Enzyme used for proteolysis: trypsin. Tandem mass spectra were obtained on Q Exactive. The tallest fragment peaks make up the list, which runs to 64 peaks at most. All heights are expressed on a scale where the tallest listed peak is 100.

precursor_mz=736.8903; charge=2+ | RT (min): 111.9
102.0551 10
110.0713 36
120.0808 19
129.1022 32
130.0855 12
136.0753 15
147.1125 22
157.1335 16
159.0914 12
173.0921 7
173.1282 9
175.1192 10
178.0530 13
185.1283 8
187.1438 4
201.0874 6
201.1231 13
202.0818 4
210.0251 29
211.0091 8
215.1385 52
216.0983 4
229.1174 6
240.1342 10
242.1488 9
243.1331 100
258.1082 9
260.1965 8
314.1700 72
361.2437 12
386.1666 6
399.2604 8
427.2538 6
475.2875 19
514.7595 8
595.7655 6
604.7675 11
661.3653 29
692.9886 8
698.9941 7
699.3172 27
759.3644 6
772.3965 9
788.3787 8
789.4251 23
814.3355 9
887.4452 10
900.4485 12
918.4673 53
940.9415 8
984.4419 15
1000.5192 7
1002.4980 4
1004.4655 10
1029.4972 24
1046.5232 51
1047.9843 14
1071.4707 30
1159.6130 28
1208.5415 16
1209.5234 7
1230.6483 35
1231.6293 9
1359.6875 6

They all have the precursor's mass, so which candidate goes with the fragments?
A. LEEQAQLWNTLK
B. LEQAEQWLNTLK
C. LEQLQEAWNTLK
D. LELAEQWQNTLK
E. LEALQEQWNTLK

Answer: E
Counting the matched b and y ions gives 9 for A, 8 for B, 8 for C, 10 for D and 14 for E.

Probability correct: 99%
Interpreted peaks: imm E at 102.06; y1-H2O at 129.10; y1-NH3 at 130.09; y1 at 147.11; internal AL-CO at 157.13; imm W at 159.09; internal EA-CO at 173.09; internal AL at 185.13; internal EA at 201.09; a2 at 215.14; internal NT at 216.10; internal LQ at 242.15; b2 at 243.13; internal QE at 258.11; y2 at 260.20; b3 at 314.17; y3 at 361.24; internal QEQ at 386.17; a4 at 399.26; b4 at 427.25; y4 at 475.29; y8-H2O++ at 514.76; y5 at 661.37; y6-NH3 at 772.40; y6 at 789.43; y7-H2O at 900.45; y7 at 918.47; y8-NH3 at 1029.50; y8 at 1046.52; y9 at 1159.61; y10 at 1230.65; y11 at 1359.69
Likely also present: ISGASEKDIVHSGLDYTMER (3+), giving y1 at 175.12; b2 at 201.12; b8 at 788.38; y6 at 814.34; y8 at 984.44; y9 at 1071.47; y10 at 1208.54